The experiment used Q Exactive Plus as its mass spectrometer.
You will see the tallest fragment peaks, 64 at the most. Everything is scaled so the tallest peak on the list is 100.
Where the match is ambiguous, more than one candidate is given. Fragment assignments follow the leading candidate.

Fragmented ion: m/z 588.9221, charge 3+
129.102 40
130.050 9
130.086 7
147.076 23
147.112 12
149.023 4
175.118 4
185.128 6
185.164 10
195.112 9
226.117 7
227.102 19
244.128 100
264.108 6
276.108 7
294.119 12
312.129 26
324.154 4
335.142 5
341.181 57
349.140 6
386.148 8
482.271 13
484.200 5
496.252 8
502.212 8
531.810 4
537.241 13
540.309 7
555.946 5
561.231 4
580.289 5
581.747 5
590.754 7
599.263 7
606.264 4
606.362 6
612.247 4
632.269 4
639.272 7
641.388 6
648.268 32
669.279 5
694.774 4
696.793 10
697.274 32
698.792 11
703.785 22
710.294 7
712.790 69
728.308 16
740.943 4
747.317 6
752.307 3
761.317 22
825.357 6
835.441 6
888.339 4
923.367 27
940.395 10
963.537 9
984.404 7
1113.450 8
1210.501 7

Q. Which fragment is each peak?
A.
- 130.05: y1-NH3
- 147.08: y1
- 195.11: internal-PP
- 226.12: y2-H2O
- 227.10: y2-NH3
- 244.13: y2
- 294.12: b3-H2O
- 312.13: b3
- 324.15: y3-NH3
- 341.18: y3
- 349.14: b6^2
- 386.15: internal-PQC(+57.02)
- 502.21: internal-EKED
- 537.24: b5
- 581.75: b10-H2O^2
- 590.75: b10^2
- 599.26: internal-PEKED
- 612.25: internal-PQC(+57.02)PE
- 648.27: b11^2
- 669.28: a6
- 697.27: b6
- 703.79: b12-H2O^2
- 712.79: b12^2
- 728.31: internal-PEKEDE
- 752.31: b13-H2O^2
- 761.32: b13^2
- 825.36: y7-NH3
- 923.37: b8
- 1210.50: y10-H2O

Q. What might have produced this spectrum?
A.
#1 SSHPQC(+57.02)PEKEDEPPQ | firm

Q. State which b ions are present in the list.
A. b3, b5, b6, b8, b10, b11, b12 and b13.

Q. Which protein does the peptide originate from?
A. Transcription factor E2F6 (E2f6, O54917), residues 258 to 272.